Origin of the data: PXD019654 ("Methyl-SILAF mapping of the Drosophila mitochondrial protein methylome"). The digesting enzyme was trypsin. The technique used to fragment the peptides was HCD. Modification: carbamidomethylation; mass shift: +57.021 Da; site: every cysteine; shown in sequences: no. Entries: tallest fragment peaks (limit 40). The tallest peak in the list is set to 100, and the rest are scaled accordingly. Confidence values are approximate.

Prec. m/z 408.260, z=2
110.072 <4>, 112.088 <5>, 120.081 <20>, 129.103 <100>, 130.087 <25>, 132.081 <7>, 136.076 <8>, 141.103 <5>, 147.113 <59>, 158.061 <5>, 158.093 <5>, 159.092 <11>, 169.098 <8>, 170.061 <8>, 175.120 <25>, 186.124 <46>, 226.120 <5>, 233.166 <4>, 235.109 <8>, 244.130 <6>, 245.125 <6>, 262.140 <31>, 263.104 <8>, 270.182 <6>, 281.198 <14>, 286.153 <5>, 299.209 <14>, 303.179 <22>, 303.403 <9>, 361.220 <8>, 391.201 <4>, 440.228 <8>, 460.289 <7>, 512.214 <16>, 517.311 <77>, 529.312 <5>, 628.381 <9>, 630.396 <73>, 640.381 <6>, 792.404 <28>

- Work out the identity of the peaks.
  112.088 = imm R-NH3, 158.093 = y1-NH3, 169.098 = b2-NH3, 175.120 = y1, 186.124 = b2, 245.125 = y2-NH3, 270.182 = internal IGV, 281.198 = b3-H2O, 299.209 = b3, 361.220 = y3, 460.289 = y4, 517.311 = y5, 630.396 = y6

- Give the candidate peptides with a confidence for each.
  #1 GKIGVVSR, probability 98%

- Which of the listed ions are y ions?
  y1, y3, y4, y5 and y6.

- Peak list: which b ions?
  b2 and b3.

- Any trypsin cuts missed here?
  1, located after K2.